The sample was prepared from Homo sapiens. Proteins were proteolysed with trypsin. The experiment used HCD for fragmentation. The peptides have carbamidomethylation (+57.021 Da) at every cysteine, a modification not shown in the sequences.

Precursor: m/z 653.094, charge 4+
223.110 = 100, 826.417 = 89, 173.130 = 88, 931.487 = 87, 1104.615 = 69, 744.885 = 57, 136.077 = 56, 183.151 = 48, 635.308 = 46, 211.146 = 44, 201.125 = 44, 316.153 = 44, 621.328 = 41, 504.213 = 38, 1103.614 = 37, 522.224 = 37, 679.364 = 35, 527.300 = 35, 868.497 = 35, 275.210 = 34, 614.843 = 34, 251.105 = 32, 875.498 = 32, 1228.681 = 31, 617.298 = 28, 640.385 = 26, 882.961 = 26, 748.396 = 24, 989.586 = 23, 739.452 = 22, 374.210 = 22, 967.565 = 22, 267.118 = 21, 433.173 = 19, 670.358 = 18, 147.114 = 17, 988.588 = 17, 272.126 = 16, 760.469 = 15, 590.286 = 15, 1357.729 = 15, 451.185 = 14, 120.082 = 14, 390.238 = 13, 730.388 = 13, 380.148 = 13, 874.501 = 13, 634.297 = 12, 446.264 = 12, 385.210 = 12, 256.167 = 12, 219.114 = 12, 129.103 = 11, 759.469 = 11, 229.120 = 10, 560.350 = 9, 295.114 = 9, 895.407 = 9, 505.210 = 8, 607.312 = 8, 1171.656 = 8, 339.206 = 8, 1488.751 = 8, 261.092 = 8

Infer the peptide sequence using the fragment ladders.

The precursor ion at m/z 653.094 carries charge 4+, so its neutral mass is 2608.347 Da.

From a start of water plus a proton (19.018), the y ions read from the C-terminal end:
y1 147.114: +128.096 = K
y2 275.210: +128.096 = K
y3 390.238: +115.028 = D
y4 527.300: +137.062 = H
y5 640.385: +113.085 = L/I
y6 739.452: +99.067 = V
y7 868.497: +129.045 = E
y8 967.565: +99.068 = V
y10 1171.656: +204.091 = a gap (could be F + G, in either order)
y11 1228.681: +57.025 = G
y12 1357.729: +129.048 = E
y13 1488.751: +131.022 = M
Remainder from the last y ion to MH+: 1120.60 = residues left unassigned

With a proton (1.007) as the starting point, the b ladder from the N-terminus reads:
b2 251.105: +250.098 = a gap (could be S + Y, in either order)
b3 380.148: +129.043 = E
b4 451.185: +71.037 = A
b5 522.224: +71.039 = A
b6 635.308: +113.084 = L/I
b7 748.396: +113.088 = L/I

Joining the ladders at b 748.396 and y 1488.751: 373.21 = residues left unassigned

Together the steps give {250.098}EAALL{373.21}MEG{204.091}VEVLHDKK, with each open stretch written as its mass. L stands for leucine or isoleucine, which have the same mass.

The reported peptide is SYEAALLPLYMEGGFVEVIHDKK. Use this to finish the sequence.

250.098 = SY (calculated 250.095)
373.21 = PLY (calculated 373.200)
204.091 = GF (calculated 204.090)
Total: 2608.325 Da calculated, 2608.347 Da from the precursor.

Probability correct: 99%
Peak identities:
- 120.082: immonium F
- 129.103: y1-H2O
- 136.077: immonium Y
- 147.114: y1
- 183.151: internal-LP-CO
- 201.125: internal-VE-CO
- 211.146: internal-LP
- 223.110: a2
- 229.120: internal-VE
- 251.105: b2
- 256.167: internal-AAL
- 261.092: internal-ME
- 267.118: internal-YM-CO
- 272.126: internal-EAA
- 275.210: y2
- 295.114: internal-YM
- 374.210: internal-PLY
- 380.148: b3
- 385.210: internal-EAAL
- 390.238: y3
- 433.173: b4-H2O
- 451.185: b4
- 504.213: b5-H2O
- 522.224: b5
- 527.300: y4
- 607.312: a6
- 614.843: y11^2+
- 617.298: b6-H2O
- 621.328: y16^3+
- 634.297: internal-PLYME
- 635.308: b6
- 640.385: y5
- 670.358: y12-H2O^2+
- 679.364: y12^2+
- 730.388: b7-H2O
- 739.452: y6
- 744.885: y13^2+
- 748.396: b7
- 826.417: y14^2+
- 868.497: y7
- 882.961: y15^2+
- 931.487: y16^2+
- 967.565: y8
- 1171.656: y10
- 1228.681: y11
- 1357.729: y12
- 1488.751: y13